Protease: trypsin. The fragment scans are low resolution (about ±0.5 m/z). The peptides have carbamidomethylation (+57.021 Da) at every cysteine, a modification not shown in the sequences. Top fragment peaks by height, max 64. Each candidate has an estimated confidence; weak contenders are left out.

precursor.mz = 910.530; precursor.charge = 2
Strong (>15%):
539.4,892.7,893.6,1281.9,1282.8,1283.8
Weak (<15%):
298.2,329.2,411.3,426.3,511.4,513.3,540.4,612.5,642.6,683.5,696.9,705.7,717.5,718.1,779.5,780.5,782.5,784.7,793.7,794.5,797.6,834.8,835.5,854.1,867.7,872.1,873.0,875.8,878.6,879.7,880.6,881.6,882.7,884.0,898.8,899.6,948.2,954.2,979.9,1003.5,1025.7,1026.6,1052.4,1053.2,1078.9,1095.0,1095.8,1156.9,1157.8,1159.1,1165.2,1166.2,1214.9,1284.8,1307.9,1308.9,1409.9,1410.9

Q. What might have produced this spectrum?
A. LLALQPDSTVVAVAIGPR, 0.99

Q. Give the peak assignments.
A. b3 = 298.2; y3 = 329.2; b4 = 411.3; a5 = 511.4; y5 = 513.3; b5 = 539.4; b5 iso1 = 540.4; y6 = 612.5; y7 = 683.5; y14^2+ = 705.7; y8 = 782.5; y16^2+ = 797.6; y17^2+ = 854.1; y9 = 881.6; y13 = 1281.9; y13 iso1 = 1282.8; b13 = 1307.9; b13 iso1 = 1308.9; y14 = 1409.9; y14 iso1 = 1410.9